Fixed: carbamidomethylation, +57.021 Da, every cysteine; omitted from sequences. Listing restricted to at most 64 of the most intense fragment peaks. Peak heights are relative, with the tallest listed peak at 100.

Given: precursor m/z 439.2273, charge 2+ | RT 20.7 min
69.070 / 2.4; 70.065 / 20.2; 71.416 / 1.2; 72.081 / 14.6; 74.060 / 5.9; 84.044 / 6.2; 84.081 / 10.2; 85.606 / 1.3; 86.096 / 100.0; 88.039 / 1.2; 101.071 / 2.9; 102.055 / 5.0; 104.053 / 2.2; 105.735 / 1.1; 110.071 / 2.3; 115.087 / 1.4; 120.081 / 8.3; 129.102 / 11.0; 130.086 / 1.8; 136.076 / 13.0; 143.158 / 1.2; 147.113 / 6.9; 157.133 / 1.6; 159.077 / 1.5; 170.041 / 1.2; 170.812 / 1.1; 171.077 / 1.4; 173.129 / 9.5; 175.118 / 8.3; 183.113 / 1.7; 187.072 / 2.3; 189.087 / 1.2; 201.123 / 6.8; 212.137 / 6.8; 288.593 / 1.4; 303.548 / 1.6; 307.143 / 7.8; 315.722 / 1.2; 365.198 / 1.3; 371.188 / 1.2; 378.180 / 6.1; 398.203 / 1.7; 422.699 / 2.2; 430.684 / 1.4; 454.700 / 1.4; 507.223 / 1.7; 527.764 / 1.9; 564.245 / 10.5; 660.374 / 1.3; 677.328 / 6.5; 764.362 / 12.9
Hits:
#1 ISLGEACK [near certain]
Modified residues: only the fixed ones; Molecular formula: C36H64N10O13S; Precursor mass error: +2.9 ppm; Cleavages seen: 7 of 7; Source protein: Complement C3 (C3, P01024); Position in protein: 714-721; Precursor neutral mass: 876.440 Da; Order not shown by the fragments: none
Peak assignments:
- 147.113: y1+
- 307.143: y2+
- 378.180: y3+
- 507.223: y4+
- 564.245: y5+
- 677.328: y6+
- 764.362: y7+
- 201.123: b2+
- 129.102: y1-H2O+
- 130.086: y1-NH3+
- 183.113: b2-H2O+
- 173.129: a2+
- 159.077: int(GE-CO)
- 187.072: int(GE)
- 84.044: Imm-E-H2O
- 84.081: Imm-K-NH3
- 86.096: Imm-L/I
- 102.055: Imm-E

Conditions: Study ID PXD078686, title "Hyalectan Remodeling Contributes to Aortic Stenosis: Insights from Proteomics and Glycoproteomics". Sampled organism(s): Homo sapiens. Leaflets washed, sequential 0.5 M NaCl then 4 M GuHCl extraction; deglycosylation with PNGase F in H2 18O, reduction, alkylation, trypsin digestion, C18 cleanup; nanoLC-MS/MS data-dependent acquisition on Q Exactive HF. The sample: material: aortic valve leaflet; extract: 4 M guanidine hydrochloride extract (core matrisome), deglycosylated. Enzyme used for proteolysis: trypsin. Mass spectrometer: Q Exactive HF. Fragmentation method: HCD.